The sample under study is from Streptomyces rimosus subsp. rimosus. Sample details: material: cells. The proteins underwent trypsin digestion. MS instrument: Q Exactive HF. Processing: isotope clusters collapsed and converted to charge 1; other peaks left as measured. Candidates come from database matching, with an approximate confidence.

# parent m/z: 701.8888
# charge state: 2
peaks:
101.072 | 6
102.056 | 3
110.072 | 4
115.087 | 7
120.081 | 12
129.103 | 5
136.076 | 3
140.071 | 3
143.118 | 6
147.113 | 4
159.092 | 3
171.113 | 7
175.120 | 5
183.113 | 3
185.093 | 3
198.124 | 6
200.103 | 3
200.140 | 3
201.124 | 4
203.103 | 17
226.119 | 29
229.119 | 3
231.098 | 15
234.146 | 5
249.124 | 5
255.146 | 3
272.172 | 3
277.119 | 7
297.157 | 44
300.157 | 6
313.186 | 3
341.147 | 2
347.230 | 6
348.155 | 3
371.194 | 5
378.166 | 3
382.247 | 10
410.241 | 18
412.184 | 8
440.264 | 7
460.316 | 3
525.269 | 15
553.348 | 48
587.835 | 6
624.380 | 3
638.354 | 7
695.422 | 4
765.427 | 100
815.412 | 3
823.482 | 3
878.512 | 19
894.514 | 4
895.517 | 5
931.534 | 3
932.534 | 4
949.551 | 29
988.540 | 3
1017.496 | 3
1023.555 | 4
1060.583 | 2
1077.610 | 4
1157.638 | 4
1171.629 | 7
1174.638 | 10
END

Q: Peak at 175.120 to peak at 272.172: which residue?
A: Observed difference: 97.052. Matching residue: proline (P). Residue mass: 97.053.

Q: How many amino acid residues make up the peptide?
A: 13 residues long.

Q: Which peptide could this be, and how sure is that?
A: LDPQAIPDLPAPR - 99%

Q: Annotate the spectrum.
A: 765.43 (y7); 553.35 (y5); 297.16 (internal-PQA); 949.55 (y9); 226.12 (internal-PQ); 878.51 (y8); 410.24 (internal-PQAI); 525.27 (b5); 412.18 (internal-DPQA); 440.26 (y4); 638.35 (b6); 587.84 (y11^2); 101.07 (Imm-Q); 198.12 (internal-PQ-CO); 175.12 (y1); 1077.61 (y10); 201.12 (a2); 1157.64 (y11-NH3); 200.10 (internal-QA); 931.53 (y9-H2O); 313.19 (internal-QAI); 229.12 (b2); 255.15 (y2-NH3); 272.17 (y2); 341.15 (internal-DPQ)